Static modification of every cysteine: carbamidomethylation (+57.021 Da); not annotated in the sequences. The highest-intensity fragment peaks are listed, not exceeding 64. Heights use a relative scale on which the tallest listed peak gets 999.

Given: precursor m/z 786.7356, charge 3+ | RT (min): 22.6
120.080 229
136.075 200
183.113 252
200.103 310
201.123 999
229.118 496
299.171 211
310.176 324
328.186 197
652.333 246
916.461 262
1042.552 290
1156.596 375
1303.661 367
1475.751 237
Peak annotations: 1156.60 [y_11], 1303.66 [y_12 +F], 652.33 [y_12^2+], 1475.75 [y_14 +TA], 916.46 [y_17^2+ +VEQ], 229.12 [b_2 +EV], 328.19 [b_3 +V], 310.18 [b_3-H2O], 201.12 [a_2], 200.10 [int AQ], 299.17 [int VAQ], 120.08 [immonium F]
Peptide: EVVAQVEQTAFGPAQNEKGEVK - very likely
Mods: none
Molecular formula: C102H164N28O36
Monoisotopic mass: 2357.1863 Da
Precursor mass error: -0.6 ppm
Intensity explained: 85%
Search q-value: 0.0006
Observed mass: 2357.185 Da
Residues whose order the peaks leave open: E1-V2, A4-Q5, V6-Q8, T9-A10, G12-K22

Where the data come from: Metaproteomic analysis of biological traces recovered from historical garments to identify proteins from humans, microbes and other organisms. Thirteen textile samples were analysed. Peptides were produced with trypsin as the protease. MS instrument: Orbitrap Astral.